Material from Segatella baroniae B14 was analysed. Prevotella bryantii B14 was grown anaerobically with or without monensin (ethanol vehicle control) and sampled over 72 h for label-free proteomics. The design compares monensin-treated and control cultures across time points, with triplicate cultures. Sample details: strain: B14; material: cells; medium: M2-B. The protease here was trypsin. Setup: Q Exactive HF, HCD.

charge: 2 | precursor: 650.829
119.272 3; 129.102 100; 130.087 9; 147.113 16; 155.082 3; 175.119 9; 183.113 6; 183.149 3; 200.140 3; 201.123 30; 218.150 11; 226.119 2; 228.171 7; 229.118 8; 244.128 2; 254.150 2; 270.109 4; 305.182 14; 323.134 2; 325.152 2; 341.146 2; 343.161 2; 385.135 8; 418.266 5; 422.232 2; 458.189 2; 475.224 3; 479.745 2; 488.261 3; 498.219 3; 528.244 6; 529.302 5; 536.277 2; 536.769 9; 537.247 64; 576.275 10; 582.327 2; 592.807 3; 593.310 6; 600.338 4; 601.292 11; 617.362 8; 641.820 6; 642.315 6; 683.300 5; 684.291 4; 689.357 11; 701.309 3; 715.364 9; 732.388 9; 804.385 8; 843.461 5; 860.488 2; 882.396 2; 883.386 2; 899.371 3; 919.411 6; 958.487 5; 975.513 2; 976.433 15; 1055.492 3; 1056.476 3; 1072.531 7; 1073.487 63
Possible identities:
- VKPGDDLTNADR	near certain
Monoisotopic mass: 1299.6419 Da; Cleavages seen: 9 of 11; Source protein: Elongation factor G (fus, D8DYN8); Protein positions: 327-338; Observed mass: 1299.643 Da
Explained peaks: {"y10 2+": 537.247, "y10": 1073.487, "y9": 976.433, "y6": 689.357, "y11 2+": 601.292, "y5": 576.275, "y1": 175.119, "internal-PGDD": 385.135, "y7": 804.385, "b2": 228.171, "p-NH3 2+": 642.315, "y8": 919.411, "y10-H2O 2+": 528.244, "p-H2O 2+": 641.820, "internal-PGD": 270.109, "y4": 475.224, "internal-PGDDL": 498.219}